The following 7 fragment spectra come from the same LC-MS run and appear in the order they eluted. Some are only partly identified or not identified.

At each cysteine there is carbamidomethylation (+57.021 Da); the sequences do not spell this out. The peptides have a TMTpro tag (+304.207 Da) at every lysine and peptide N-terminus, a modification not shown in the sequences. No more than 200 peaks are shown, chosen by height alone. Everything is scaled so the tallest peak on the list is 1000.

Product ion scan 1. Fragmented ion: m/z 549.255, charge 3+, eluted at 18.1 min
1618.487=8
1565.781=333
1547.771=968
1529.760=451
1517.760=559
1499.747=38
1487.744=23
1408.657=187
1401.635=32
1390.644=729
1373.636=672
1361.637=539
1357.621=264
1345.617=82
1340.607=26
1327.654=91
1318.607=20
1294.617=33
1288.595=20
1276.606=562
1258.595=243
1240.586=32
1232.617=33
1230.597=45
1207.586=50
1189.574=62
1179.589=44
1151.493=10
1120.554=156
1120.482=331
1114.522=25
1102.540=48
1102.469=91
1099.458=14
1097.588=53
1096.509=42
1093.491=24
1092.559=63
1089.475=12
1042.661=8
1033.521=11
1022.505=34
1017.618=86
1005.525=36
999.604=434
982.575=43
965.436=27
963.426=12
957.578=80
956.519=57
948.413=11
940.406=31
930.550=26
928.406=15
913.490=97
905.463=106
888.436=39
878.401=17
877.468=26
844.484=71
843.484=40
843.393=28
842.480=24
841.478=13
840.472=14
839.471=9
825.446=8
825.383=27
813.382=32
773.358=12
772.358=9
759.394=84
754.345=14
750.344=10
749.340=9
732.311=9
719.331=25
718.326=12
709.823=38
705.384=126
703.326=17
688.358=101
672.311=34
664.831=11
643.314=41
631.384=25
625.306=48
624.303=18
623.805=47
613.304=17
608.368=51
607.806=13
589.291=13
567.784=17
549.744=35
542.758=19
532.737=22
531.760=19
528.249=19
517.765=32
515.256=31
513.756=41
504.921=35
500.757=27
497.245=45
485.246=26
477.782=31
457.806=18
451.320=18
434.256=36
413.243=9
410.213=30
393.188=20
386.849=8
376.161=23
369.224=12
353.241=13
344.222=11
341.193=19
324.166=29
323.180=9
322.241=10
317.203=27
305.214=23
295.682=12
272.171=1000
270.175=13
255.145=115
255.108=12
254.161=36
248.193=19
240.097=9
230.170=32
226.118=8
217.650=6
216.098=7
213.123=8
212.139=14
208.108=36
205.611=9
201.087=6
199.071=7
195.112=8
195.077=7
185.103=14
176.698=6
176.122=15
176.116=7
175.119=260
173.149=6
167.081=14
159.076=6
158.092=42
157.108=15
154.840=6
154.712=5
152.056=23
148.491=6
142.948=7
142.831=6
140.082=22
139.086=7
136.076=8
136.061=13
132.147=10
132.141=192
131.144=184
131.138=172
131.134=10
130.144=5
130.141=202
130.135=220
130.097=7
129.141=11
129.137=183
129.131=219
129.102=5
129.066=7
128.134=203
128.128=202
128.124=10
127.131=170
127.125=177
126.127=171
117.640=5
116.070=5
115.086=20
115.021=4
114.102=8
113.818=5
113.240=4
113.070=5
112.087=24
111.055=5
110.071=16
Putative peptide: ERDAEQSSS[Phospho]PR
Est. probability: 0.98
Source protein: Nuclear factor 1 C-type (Nfic, P70255); Location: 186-196
Fragment ions: y(2) = 272.171, b(9)-H3PO4 = 1276.606, y(1) = 175.119, reporter = 130.135, reporter = 129.131, reporter = 128.134, reporter = 130.141, reporter = 128.128, reporter = 132.141, reporter = 131.144, reporter = 129.137, reporter = 127.125, reporter = 131.138, reporter = 126.127, reporter = 127.131, b(7) = 1120.554, b(3) = 705.384, y(2)-NH3 = 255.145, b(5) = 905.463, b(3)-NH3 = 688.358, b(4)-NH3 = 759.394, a(7) = 1092.559, b(8)-H2O = 1189.574, b(8) = 1207.586, b(7)-H2O = 1102.540, a(8) = 1179.589, y(1)-NH3 = 158.092, y(6)-H3PO4 = 643.314, b(5)-NH3 = 888.436, a(6) = 1005.525, y(2)-H2O = 254.161, b(1) = 434.256, y(5)-H3PO4 = 515.256, y(8)-H3PO4 = 843.393, a(5) = 877.468, y(10)-H3PO4 = 1114.522, R-NH3 immonium = 112.087, tag ion = 305.214, y(3)-H3PO4 = 341.193, y(1) M+1 = 176.122, y(1)-H2O = 157.108, b(2)++ = 295.682, b(6) = 1033.521, reporter = 129.141, reporter = 128.124, reporter = 132.147, reporter = 131.134, y(7)-H3PO4 = 772.358, reporter = 130.144

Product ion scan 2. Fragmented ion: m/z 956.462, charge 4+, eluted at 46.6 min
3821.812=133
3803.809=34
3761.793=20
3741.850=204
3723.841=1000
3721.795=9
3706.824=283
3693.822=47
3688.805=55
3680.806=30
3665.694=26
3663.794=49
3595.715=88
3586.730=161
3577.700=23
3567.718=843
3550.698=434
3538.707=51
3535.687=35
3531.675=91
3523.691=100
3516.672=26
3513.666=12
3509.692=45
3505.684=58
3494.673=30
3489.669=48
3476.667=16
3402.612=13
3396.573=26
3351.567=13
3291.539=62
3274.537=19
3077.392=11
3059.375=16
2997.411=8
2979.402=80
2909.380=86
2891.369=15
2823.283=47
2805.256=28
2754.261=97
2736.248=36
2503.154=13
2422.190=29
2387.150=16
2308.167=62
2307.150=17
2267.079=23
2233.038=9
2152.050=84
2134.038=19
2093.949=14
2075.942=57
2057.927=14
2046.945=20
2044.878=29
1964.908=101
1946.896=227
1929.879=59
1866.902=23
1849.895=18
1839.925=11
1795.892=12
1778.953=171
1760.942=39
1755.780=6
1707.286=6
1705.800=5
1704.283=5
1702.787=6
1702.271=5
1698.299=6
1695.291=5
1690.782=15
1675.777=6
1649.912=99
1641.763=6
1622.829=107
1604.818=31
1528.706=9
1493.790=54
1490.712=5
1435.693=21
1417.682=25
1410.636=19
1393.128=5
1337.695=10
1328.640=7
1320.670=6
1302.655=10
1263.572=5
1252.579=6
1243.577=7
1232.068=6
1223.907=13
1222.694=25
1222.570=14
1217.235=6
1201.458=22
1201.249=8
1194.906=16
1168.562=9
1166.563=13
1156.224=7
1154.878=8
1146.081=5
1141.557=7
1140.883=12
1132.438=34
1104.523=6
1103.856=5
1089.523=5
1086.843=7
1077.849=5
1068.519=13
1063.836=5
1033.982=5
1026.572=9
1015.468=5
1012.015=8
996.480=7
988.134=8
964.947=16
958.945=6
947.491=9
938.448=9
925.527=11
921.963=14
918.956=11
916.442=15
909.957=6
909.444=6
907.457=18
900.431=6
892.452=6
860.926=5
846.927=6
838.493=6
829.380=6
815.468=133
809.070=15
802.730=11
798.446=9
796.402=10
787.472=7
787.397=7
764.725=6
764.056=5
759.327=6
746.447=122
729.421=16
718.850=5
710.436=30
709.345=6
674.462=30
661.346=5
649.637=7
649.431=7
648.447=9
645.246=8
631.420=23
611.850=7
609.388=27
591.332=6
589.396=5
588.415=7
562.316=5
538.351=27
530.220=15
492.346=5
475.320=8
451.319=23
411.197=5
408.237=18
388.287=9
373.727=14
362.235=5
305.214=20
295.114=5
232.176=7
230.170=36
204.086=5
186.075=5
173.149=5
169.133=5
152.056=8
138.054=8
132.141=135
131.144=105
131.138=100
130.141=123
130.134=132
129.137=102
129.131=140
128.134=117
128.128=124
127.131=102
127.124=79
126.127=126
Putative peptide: GLRDS[Phospho]PSSSEDREEDEPSSRPVTSQTASK
Est. probability: 0.98
Source protein: Torsin-1A-interacting protein 1 (Tor1aip1, Q921T2); Location: 147-175
Fragment ions: b(15)-H3PO4 = 1946.896, y(14) = 1778.953, reporter = 129.131, reporter = 132.141, b(5)-H3PO4 = 815.468, reporter = 130.134, reporter = 126.127, reporter = 128.128, reporter = 130.141, b(4) = 746.447, reporter = 128.134, reporter = 131.144, reporter = 127.131, reporter = 129.137, reporter = 131.138, y(13) = 1649.912, y(17) = 2152.050, y(25)-H3PO4 = 2979.402, reporter = 127.124, y(18) = 2308.167, b(16)-H3PO4 = 2075.942, y(14)-H2O = 1760.942, y(4) = 710.436, b(15) = 2044.878, y(2) = 538.351, y(3) = 609.388, y(9) = 1222.694, b(11)-H3PO4 = 1417.682, y(1) = 451.319, b(3) = 631.420, tag ion = 305.214, y(17)-H2O = 2134.038, b(28)-H3PO4 = 3274.537, b(5)-H3PO4++ = 408.237, b(4)-NH3 = 729.421, y(25)-H2O = 3059.375, internal-EDRE = 530.220, b(14)-H3PO4++ = 916.442, b(4)++ = 373.727, b(20)-H3PO4 = 2503.154, y(6) = 925.527, y(25) = 3077.392, b(10)-H3PO4 = 1302.655, y(7) = 1026.572, y(15)++ = 947.491, y(23)+++ = 938.448, b(2) = 475.320, y(16)++ = 1012.015, b(12)-H3PO4++ = 787.397, y(9)++ = 611.850, y(22)+++ = 909.444, b(11)-H3PO4++ = 709.345, y(5) = 838.493, y(18)-NH3++ = 1146.081, b(1) = 362.235

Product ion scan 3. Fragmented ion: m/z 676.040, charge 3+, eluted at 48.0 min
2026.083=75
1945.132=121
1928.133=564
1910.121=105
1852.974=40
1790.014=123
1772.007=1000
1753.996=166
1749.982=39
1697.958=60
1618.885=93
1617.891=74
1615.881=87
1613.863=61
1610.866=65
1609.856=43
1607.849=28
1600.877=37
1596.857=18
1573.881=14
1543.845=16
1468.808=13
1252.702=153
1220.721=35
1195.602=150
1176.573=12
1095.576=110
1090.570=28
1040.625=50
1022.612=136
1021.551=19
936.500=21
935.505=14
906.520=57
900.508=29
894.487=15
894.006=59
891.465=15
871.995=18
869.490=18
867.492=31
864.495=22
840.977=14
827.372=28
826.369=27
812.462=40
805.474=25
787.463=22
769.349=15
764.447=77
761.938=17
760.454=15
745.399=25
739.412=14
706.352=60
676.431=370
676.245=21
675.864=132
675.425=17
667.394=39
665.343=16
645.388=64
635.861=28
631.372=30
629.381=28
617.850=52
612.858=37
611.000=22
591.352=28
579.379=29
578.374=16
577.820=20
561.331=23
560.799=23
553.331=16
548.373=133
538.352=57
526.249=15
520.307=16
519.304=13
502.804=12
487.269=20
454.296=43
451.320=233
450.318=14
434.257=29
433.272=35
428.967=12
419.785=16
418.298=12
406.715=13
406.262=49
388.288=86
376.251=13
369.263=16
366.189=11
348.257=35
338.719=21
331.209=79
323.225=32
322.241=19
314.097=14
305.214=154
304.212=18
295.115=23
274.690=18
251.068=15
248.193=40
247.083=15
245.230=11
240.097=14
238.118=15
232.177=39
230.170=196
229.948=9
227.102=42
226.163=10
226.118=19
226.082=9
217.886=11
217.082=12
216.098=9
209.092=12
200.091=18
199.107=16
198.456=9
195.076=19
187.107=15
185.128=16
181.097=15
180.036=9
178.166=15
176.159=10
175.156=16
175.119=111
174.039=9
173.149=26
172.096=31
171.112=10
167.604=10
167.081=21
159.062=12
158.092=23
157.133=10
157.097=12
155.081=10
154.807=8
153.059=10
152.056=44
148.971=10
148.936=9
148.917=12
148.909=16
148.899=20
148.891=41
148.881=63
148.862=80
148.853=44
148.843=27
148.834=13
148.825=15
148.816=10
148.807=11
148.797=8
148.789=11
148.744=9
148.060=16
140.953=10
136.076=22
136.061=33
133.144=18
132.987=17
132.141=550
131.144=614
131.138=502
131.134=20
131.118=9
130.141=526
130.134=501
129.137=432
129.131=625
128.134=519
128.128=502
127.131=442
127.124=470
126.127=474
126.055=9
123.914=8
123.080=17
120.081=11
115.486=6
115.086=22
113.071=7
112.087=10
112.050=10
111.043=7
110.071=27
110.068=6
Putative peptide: TKS[Phospho]DTEPQK
Est. probability: 0.90
Source protein: EH domain-binding protein 1 (Ehbp1, Q69ZW3); Location: 657-665
Fragment ions: reporter = 129.131, reporter = 131.144, reporter = 132.141, reporter = 130.141, reporter = 128.134, reporter = 128.128, reporter = 131.138, reporter = 130.134, reporter = 126.127, reporter = 127.124, reporter = 127.131, reporter = 129.137, y(1) = 451.320, tag ion = 305.214, b(6)-H3PO4 = 1252.702, b(4)-H3PO4 = 1022.612, y(5) = 906.520, b(1) = 406.262, b(3)-H3PO4++ = 454.296, y(2) = 579.379, y(7)-H3PO4 = 1090.570, y(4) = 805.474, b(4)++ = 560.799, y(4)-H2O = 787.463, y(3)++ = 338.719, reporter = 131.134, y(6) = 1021.551, reporter = 133.144, y(8)-H3PO4++ = 761.938, b(2)++ = 419.785, b(8)-H3PO4++ = 739.412, y(1)++ = 226.163

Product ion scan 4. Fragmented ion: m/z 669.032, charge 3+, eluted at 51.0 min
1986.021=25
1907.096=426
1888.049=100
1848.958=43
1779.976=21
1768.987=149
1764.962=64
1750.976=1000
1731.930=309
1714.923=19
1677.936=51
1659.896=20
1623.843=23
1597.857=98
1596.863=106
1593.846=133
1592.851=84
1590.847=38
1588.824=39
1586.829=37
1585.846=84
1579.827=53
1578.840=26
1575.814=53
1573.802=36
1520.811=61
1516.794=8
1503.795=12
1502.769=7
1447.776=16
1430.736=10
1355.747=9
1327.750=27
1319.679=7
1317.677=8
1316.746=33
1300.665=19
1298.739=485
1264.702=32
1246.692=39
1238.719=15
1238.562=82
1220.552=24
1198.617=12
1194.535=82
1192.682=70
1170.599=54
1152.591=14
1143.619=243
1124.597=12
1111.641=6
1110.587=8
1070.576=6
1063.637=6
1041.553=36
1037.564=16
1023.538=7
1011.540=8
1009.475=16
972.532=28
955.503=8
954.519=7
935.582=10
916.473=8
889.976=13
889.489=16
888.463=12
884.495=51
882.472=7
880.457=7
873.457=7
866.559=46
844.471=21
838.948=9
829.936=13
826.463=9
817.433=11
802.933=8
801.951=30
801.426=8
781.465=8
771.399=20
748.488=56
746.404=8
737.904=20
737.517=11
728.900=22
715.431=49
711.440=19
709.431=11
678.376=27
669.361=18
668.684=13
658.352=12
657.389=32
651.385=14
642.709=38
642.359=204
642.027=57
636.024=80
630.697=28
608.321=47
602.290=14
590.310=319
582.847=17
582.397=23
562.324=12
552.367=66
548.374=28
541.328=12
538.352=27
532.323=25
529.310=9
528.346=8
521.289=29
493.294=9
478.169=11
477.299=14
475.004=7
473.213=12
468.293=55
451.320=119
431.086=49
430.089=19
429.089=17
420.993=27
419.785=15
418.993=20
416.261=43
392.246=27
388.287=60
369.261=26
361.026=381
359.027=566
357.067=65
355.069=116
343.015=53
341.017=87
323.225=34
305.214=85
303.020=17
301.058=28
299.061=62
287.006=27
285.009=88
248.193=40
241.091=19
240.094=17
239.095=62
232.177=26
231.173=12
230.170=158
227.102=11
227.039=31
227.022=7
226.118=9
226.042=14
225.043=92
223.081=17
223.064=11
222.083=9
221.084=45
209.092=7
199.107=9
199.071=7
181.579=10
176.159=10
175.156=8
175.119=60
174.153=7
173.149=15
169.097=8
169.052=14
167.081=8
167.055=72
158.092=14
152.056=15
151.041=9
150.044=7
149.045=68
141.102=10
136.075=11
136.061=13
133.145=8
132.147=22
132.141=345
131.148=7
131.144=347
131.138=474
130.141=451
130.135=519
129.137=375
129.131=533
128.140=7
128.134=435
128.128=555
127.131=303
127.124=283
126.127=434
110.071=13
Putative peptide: KES[Phospho]QEYTK
Est. probability: 0.90
Source protein: Phosphorylated adapter RNA export protein (Phax, Q9JJT9); Location: 153-160
Fragment ions: reporter = 128.128, reporter = 129.131, reporter = 130.135, reporter = 131.138, reporter = 130.141, reporter = 128.134, reporter = 126.127, reporter = 129.137, reporter = 131.144, reporter = 132.141, reporter = 127.131, reporter = 127.124, y(1) = 451.320, tag ion = 305.214, b(5)-H3PO4 = 1192.682, y(2) = 552.367, b(3)-H3PO4++ = 468.293, y(7)-H3PO4 = 1170.599, y(3) = 715.431, b(2) = 866.559, y(6)-H3PO4 = 1041.553, y(5) = 972.532, b(6)-H3PO4++ = 678.376, b(1)++ = 369.261, b(4)-H3PO4++ = 532.323, reporter = 132.147, b(7)-H3PO4++ = 728.900, y(4) = 844.471, Y immonium = 136.075, b(1) = 737.517, b(3)-H3PO4 = 935.582, b(6)-H3PO4 = 1355.747, y(4)-H2O = 826.463, y(5)-NH3 = 955.503, reporter = 133.145, y(5)-H2O = 954.519, reporter = 131.148, reporter = 128.140, b(4)-H3PO4 = 1063.637

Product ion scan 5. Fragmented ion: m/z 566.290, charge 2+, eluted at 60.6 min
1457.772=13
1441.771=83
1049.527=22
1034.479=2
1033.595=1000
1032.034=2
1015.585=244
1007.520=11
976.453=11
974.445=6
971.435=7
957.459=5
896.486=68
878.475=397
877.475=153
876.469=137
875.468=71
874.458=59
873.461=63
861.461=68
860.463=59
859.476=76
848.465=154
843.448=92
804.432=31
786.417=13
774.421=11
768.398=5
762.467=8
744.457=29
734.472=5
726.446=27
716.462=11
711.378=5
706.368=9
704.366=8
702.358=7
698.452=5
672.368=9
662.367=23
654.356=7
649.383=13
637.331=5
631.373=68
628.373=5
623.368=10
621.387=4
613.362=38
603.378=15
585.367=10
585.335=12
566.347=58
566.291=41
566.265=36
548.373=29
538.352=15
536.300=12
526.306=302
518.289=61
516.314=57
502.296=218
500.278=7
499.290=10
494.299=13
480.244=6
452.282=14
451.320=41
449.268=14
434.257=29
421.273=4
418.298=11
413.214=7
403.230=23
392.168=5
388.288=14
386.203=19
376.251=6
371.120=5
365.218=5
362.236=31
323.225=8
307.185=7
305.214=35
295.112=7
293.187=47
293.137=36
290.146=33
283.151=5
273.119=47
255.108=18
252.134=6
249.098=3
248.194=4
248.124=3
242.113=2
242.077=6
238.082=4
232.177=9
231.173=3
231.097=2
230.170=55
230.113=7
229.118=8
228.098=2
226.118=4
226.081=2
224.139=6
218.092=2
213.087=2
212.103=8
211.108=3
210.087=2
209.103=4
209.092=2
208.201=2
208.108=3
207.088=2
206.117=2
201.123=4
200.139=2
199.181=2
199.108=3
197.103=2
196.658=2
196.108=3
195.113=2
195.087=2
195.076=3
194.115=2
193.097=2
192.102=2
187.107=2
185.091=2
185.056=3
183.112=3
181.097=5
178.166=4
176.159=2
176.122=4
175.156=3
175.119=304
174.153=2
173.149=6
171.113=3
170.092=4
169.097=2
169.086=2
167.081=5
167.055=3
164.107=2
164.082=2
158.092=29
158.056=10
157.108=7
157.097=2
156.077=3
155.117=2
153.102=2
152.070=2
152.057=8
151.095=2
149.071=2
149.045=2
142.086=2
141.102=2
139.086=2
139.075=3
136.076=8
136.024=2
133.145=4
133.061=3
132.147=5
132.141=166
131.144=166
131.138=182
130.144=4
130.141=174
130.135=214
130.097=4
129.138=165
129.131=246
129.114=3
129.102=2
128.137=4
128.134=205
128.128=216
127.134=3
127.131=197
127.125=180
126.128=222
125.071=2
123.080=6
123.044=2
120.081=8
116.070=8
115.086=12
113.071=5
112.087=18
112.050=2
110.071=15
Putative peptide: GSS[Phospho]LLDR
Est. probability: 0.50
Next best: GSS[Phospho]ILDR (prob. 0.50)
Leucine and isoleucine cannot be told apart here.
Fragment ions, assuming the first: y(1) = 175.119, reporter = 129.131, reporter = 126.128, reporter = 128.128, reporter = 130.135, reporter = 128.134, reporter = 127.131, reporter = 131.138, reporter = 127.125, reporter = 130.141, reporter = 132.141, reporter = 131.144, reporter = 129.138, b(6)-H3PO4 = 859.476, b(4)-H3PO4 = 631.373, b(3)-H3PO4 = 518.289, y(4) = 516.314, y(2)-NH3 = 273.119, precursor++ = 566.291, tag ion = 305.214, y(2) = 290.146, b(1) = 362.236, y(1)-NH3 = 158.092, b(5)-H3PO4 = 744.457, y(3) = 403.230, y(3)-NH3 = 386.203, R-NH3 immonium = 112.087, b(2) = 449.268, y(5)-H3PO4 = 585.335, y(4)-NH3 = 499.290, y(6)-H3PO4 = 672.368, y(1)-H2O = 157.108, reporter = 132.147, b(6) = 957.459, a(2) = 421.273, reporter = 128.137, y(1) M+1 = 176.122, reporter = 133.145, reporter = 130.144, reporter = 127.134, R immonium = 129.114

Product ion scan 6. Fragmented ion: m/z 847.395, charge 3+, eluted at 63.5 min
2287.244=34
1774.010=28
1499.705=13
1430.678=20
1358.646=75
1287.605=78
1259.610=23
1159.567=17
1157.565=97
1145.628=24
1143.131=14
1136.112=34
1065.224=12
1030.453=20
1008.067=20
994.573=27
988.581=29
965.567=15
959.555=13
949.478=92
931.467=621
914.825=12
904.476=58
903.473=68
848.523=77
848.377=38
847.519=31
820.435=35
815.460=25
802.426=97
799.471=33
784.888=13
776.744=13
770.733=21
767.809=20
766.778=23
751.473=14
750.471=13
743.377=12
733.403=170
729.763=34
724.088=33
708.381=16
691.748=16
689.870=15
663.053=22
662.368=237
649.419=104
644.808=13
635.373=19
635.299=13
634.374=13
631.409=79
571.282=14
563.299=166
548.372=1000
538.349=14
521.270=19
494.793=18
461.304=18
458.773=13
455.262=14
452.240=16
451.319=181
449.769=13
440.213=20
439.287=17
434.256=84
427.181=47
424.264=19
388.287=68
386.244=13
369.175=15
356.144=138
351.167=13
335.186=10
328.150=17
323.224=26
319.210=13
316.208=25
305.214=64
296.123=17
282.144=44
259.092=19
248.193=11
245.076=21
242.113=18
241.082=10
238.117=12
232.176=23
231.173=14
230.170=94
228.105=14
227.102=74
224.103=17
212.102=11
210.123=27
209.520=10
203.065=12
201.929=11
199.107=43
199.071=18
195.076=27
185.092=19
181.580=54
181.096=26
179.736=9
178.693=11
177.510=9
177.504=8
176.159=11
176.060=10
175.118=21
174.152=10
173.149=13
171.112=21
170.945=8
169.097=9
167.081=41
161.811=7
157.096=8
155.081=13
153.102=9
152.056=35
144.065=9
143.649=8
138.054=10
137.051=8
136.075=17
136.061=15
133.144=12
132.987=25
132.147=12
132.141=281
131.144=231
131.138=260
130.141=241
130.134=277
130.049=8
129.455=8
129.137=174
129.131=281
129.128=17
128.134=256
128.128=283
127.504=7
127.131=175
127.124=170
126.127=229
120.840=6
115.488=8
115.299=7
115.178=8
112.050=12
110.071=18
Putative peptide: EEVAS[Phospho]EPEEAAS[Phospho]PTTPK
Est. probability: 0.65
Next best: EEVASEPEEAAS[Phospho]PTT[Phospho]PK (prob. 0.20); EEVASEPEEAAS[Phospho]PT[Phospho]TPK (prob. 0.10)
The doubt is over which residue is modified.
Source protein: Nucleolar protein 56 (Nop56, Q9D6Z1); Location: 532-548
Fragment ions, assuming the first: y(2) = 548.372, b(6)-H3PO4 = 931.467, reporter = 128.128, reporter = 129.131, reporter = 132.141, reporter = 130.134, reporter = 131.138, reporter = 128.134, reporter = 130.141, b(3) = 662.368, reporter = 131.144, reporter = 126.127, y(1) = 451.319, reporter = 127.131, reporter = 129.137, reporter = 127.124, b(4) = 733.403, b(2) = 563.299, internal-EPE = 356.144, y(3) = 649.419, b(8)-H3PO4 = 1157.565, b(5)-H3PO4 = 802.426, b(1) = 434.256, y(3)-H2O = 631.409, internal-EP = 227.102, tag ion = 305.214, internal-PEEA = 427.181, internal-PT = 199.107, internal-PT-H2O = 181.096, y(3)-H2O++ = 316.208, internal-VA = 171.112, y(5)++ = 424.264, internal-EE = 259.092, reporter = 129.128, internal-EP M+1 = 228.105, y(6)-H3PO4++ = 458.773, y(4) = 750.471, a(3) = 634.374, reporter = 132.147, reporter = 133.144, internal-EE-H2O = 241.082

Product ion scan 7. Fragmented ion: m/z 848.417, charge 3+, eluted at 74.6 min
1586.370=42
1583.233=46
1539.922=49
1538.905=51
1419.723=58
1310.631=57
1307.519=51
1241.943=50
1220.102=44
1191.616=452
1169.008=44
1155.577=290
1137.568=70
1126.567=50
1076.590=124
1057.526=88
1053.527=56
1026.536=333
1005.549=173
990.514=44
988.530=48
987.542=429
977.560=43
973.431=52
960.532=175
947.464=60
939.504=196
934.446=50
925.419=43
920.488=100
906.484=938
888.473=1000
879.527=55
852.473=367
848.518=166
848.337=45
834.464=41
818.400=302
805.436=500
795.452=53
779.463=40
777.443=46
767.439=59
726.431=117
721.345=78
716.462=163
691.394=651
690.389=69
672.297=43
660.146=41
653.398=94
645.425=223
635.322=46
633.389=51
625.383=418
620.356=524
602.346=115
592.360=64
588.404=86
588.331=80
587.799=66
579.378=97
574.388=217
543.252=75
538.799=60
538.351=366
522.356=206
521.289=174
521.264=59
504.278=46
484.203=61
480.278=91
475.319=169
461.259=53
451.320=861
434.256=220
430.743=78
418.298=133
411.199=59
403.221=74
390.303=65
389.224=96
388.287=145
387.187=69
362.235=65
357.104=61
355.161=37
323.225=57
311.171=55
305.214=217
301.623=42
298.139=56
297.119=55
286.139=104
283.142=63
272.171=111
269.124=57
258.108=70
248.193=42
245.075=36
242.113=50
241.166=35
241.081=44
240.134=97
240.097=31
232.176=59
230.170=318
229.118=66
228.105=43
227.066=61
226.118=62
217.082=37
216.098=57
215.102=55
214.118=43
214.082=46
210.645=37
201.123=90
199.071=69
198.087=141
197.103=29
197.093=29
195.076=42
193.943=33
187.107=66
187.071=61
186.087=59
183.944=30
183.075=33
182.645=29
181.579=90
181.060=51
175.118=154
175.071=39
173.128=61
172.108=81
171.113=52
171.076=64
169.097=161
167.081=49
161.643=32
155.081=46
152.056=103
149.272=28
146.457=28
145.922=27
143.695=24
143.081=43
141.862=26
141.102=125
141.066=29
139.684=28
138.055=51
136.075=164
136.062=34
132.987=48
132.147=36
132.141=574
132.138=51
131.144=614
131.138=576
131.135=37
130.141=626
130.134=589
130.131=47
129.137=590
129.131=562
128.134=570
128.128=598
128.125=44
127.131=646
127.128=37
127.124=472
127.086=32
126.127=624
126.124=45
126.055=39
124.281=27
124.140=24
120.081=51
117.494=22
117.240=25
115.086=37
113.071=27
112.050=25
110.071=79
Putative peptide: ESVANTVADVESSGS[Phospho]TSSK
Est. probability: 0.95
Source protein: Protein ELYS (Ahctf1, Q8CJF7); Location: 1452-1470
Fragment ions: b(6)-H2O = 888.473, b(6) = 906.484, y(1) = 451.320, b(4) = 691.394, reporter = 127.131, reporter = 130.141, reporter = 126.127, reporter = 131.144, reporter = 128.128, reporter = 129.137, reporter = 130.134, reporter = 131.138, reporter = 132.141, reporter = 128.134, reporter = 129.131, b(3) = 620.356, b(5) = 805.436, reporter = 127.124, b(9) = 1191.616, b(7)-H2O = 987.542, y(3) = 625.383, y(6)-H3PO4 = 852.473, y(2) = 538.351, y(8)-H3PO4 = 1026.536, y(9)-H3PO4 = 1155.577, b(1) = 434.256, tag ion = 305.214, y(7)-H3PO4 = 939.504, b(2) = 521.289, b(7) = 1005.549, internal-SV-H2O = 169.097, internal-NT-H2O = 198.087, b(8) = 1076.590, y(4) = 726.431, b(3)-H2O = 602.346, internal-VAD = 286.139, internal-TV = 201.123, internal-ES-H2O = 199.071, internal-TVAD = 387.187, internal-VE = 229.118, internal-SV = 187.107, a(3) = 592.360, internal-TV-CO = 173.128, internal-AD = 187.071, internal-AN = 186.087, b(11) = 1419.723, internal-NT = 216.098, internal-DV = 215.102, y(5)-H3PO4 = 795.452, internal-VA = 171.113, reporter = 132.138, b(7)-NH3 = 988.530, reporter = 130.131, a(5) = 777.443, reporter = 126.124, reporter = 128.125, a(7) = 977.560, internal-SS = 175.071, internal-ES = 217.082, reporter = 127.128, reporter = 131.135, reporter = 132.147

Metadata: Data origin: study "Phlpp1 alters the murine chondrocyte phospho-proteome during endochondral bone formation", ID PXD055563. The sample analysed here came from Mus musculus. Experimental condition: material: chondrocytes; extract: phosphopeptide enriched (Fe-NTA); fraction: 12. Protein digestion was performed with trypsin. The instrument used was Orbitrap Fusion Lumos.